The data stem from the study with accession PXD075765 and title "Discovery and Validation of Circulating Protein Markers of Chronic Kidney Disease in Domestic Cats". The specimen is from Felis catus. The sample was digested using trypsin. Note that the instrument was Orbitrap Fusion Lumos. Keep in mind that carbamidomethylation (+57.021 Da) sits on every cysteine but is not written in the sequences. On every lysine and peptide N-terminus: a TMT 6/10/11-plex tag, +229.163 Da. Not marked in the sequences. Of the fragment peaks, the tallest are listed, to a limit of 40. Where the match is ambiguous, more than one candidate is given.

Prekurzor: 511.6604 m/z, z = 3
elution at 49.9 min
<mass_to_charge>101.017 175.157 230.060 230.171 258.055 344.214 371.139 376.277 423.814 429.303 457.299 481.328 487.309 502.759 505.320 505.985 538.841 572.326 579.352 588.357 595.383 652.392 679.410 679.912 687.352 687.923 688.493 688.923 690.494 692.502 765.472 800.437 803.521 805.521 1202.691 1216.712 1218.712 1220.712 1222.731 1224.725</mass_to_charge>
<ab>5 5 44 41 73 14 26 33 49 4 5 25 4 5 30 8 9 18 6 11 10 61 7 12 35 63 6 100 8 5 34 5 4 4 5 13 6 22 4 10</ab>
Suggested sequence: INDDLKK
Confidence: 80%
Lower-ranked matches: NIDDLKK 15%
The peaks leave doubt about the order of one residue pair.
Precursor neutral mass: 1531.959 Da
Explained peaks for the first candidate: y3++ (423.814), tag ion (230.171), b4 (687.352), y1 (376.277), y4++ (481.328), b3 (572.326), y5++ (538.841), p-NH3+++ (505.985), b6++ (579.352), b2 (457.299), b5 (800.437), a2 (429.303)